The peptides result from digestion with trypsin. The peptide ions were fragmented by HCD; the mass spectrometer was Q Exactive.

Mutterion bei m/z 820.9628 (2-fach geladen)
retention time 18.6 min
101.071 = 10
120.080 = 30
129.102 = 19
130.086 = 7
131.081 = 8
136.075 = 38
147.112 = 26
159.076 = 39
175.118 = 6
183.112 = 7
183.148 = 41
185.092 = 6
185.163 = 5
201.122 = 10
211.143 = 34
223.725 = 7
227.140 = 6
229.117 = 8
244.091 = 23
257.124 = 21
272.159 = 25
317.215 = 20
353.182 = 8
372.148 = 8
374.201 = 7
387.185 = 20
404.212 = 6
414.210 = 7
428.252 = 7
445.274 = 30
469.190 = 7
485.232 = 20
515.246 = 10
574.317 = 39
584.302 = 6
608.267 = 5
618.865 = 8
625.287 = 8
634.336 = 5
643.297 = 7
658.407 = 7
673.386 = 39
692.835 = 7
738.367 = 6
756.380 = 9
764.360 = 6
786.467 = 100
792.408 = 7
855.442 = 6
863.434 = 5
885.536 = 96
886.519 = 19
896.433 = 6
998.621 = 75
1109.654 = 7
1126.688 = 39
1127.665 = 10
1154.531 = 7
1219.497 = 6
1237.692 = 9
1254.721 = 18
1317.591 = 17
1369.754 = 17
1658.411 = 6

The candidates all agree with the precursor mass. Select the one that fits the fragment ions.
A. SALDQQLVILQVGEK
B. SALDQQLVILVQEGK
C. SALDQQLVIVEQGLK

Chosen: C (SALDQQLVIVEQGLK). b and y ions matched to peaks: 15 for A, 15 for B and 18 for C.

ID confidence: 0.99
What each peak is: immonium Q 101.071 | y1-18 129.102 | y1-17 130.086 | a2 131.081 | y1 147.112 | b2 159.076 | internal-LD-28 201.122 | internal-LD 229.117 | internal-DQ 244.091 | internal-QQ 257.124 | b3 272.159 | y3 317.215 | internal-DQQ 372.148 | b4 387.185 | y4-17 428.252 | y4 445.274 | internal-LDQQ 485.232 | b5 515.246 | y5 574.317 | y11-18(2+) 618.865 | b6-18 625.287 | b6 643.297 | y6 673.386 | b7-18 738.367 | b7 756.380 | y7 786.467 | b8 855.442 | y8 885.536 | y9 998.621 | y10-17 1109.654 | y10 1126.688 | y11-17 1237.692 | y11 1254.721 | y12 1369.754